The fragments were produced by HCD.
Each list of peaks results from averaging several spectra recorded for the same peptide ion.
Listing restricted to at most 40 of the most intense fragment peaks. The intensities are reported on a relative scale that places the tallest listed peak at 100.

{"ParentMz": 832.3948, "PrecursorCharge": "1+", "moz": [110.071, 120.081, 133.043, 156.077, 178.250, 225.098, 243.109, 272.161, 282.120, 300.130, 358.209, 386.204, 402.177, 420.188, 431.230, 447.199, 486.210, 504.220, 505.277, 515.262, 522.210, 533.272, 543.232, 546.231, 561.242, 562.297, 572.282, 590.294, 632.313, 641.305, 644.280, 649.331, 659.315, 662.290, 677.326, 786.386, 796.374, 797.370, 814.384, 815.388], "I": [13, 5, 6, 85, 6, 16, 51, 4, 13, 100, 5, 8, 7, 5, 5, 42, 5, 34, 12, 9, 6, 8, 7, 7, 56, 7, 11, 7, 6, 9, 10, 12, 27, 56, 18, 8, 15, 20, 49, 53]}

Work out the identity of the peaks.
y(1) = 156.077, y(2) = 243.109, y(3) = 300.130, y(4) = 447.199, y(5) = 504.220, y(6) = 561.242, y(7) = 662.290, b(3) = 272.161, b(5) = 386.204, b(6) = 533.272, b(7) = 590.294, b(8) = 677.326, y(2)-H2O = 225.098, y(3)-H2O = 282.120, y(5)-H2O = 486.210, y(6)-H2O = 543.232, y(7)-H2O = 644.280, b(6)-H2O = 515.262, b(7)-H2O = 572.282, b(8)-H2O = 659.315, a(5) = 358.209, a(6) = 505.277, a(7) = 562.297, a(8) = 649.331, parent-H2O = 814.384, imm. H = 110.071, imm. F = 120.081

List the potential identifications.
GLTGGFGSH (0.99)

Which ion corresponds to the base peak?
The peak at m/z 300.130 belongs to y(3), i.e. the last 3 residues (GSH), charge 1+.